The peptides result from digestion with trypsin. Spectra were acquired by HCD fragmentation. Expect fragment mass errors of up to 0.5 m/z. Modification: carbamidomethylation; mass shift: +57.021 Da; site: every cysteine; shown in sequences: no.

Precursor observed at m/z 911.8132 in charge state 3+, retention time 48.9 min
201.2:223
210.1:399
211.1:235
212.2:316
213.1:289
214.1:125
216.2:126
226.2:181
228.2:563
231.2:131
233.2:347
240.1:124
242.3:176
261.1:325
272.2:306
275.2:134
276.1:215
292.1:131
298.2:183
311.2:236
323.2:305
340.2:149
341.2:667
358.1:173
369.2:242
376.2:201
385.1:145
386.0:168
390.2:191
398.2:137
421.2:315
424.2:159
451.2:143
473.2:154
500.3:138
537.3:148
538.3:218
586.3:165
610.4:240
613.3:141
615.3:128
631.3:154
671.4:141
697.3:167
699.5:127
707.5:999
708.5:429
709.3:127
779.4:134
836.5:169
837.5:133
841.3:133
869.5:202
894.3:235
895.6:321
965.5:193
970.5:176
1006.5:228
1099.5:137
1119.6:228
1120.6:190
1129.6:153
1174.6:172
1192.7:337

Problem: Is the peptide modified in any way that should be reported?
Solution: Nope.

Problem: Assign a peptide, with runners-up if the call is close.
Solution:
1. KYEPIFLDIFQNPYEEPPKLPR: secure, 99%

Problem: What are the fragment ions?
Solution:
y2: 272.2
b2: 292.1
b3: 421.2
b4-18: 500.3
y5: 610.4
b5-18 or y10^2+: 613.3
y15^3+: 615.3
b5: 631.3
y6: 707.5
y6 isotope: 708.5
y7: 836.5
y8: 965.5
b8: 1006.5
b9: 1119.6
b9 isotope: 1120.6

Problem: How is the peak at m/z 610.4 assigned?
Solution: That peak, m/z 610.4, is y5: the last 5 residues (PKLPR), charge 1+.

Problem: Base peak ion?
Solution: That's y6 at m/z 707.5, in other words the last 6 residues (PPKLPR), charge 1+.